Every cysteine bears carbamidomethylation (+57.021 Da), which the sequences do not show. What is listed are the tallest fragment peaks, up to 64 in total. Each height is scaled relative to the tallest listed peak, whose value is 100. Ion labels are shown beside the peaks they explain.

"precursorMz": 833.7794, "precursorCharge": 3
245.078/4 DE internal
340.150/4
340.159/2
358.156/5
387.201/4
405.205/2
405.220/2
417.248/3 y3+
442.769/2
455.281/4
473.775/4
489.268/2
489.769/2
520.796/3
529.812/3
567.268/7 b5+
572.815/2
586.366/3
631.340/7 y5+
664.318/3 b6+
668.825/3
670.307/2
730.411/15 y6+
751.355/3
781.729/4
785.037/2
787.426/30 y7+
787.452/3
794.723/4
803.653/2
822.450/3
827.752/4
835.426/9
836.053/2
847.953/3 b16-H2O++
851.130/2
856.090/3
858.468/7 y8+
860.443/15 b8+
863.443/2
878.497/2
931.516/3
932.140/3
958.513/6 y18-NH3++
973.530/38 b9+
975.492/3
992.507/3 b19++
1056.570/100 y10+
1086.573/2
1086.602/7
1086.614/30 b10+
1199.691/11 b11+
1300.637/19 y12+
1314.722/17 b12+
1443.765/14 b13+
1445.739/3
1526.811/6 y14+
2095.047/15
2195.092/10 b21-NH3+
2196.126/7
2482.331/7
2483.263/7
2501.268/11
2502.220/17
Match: AMVHQPPVLILDEPTAGVDVELR - near certain
Mods: none
Elemental formula: C111H183N29O34S
Calculated mass: 2498.3203 Da
Error: -1.6 ppm
Intensity explained: 66%
Taxon: Caulobacter vibrioides
Observed mass: 2498.316 Da

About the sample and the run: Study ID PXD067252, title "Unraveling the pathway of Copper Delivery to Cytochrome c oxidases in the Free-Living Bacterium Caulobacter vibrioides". The biological material was derived from Caulobacter vibrioides NA1000. Sample details: strain: NA1000; material: whole cells. The enzyme used for digestion was trypsin. The mass spectrometer used for acquisition was timsTOF Pro.